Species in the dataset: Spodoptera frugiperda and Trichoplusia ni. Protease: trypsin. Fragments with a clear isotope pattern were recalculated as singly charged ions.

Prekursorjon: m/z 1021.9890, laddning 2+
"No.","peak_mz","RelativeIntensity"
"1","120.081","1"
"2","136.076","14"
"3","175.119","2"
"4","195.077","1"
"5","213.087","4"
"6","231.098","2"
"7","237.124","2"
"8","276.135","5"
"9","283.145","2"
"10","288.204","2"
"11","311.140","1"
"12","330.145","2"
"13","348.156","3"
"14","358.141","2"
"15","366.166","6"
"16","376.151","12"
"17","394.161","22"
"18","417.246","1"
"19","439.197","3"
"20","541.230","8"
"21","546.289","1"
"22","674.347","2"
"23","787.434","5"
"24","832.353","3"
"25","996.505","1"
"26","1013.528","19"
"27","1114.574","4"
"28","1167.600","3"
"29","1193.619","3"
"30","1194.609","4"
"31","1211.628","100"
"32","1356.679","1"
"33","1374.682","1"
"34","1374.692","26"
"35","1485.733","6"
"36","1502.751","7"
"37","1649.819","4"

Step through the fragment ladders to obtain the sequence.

The precursor appears at m/z 1021.9890 with charge 2+; its neutral mass is 2041.963 Da.

y ions: C-terminus first, starting mass water plus a proton (19.018):
y1 175.119: +156.101 = R
y2 288.204: +113.085 = L/I
y3 417.246: +129.042 = E
y4 546.289: +129.043 = E
y5 674.347: +128.058 = Q
y6 787.434: +113.087 = L/I
y8 1013.528: +226.094 = tentatively E + P, order unknown
y9 1114.574: +101.046 = T
y10 1211.628: +97.054 = P
y11 1374.692: +163.064 = Y
y12 1502.751: +128.059 = Q
y13 1649.819: +147.068 = F
Interval from the last y ion to the full peptide (MH+): 393.15 = a gap, left open

b ladder (N-terminus first), start = proton (1.007):
b2 231.098: +230.091 = tentatively E + T, or M + V, order unknown
b3 394.161: +163.063 = Y
b4 541.230: +147.069 = F
b6 832.353: +291.123 = tentatively Q + Y, order unknown

Partial sequence: [230.091 Da]YFQYPT[226.094 Da]LQEELR. Mass does not tell L from I, so L stands for either.

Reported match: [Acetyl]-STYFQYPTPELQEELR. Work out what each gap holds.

[Acetyl]-ST accounts for the 230.091 gap (calc. 230.090).
PE accounts for the 226.094 gap (calc. 226.095).
Its calculated mass is 2041.963 Da, and the precursor gives 2041.963.

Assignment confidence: 0.99
Labelled peaks:
- 175.119: y1
- 288.204: y2
- 417.246: y3
- 546.289: y4
- 674.347: y5
- 787.434: y6
- 1013.528: y8
- 1114.574: y9
- 1211.628: y10
- 1374.692: y11
- 1502.751: y12
- 1649.819: y13
- 231.098: b2
- 394.161: b3
- 541.230: b4
- 832.353: b6
- 996.505: y8-NH3
- 1193.619: y10-H2O
- 1194.609: y10-NH3
- 1356.679: y11-H2O
- 1485.733: y12-NH3
- 213.087: b2-H2O
- 376.151: b3-H2O
- 366.166: a3
- 276.135: internal FQ
- 283.145: internal YF-CO
- 311.140: internal YF
- 439.197: internal YFQ
- 120.081: immonium F
- 136.076: immonium Y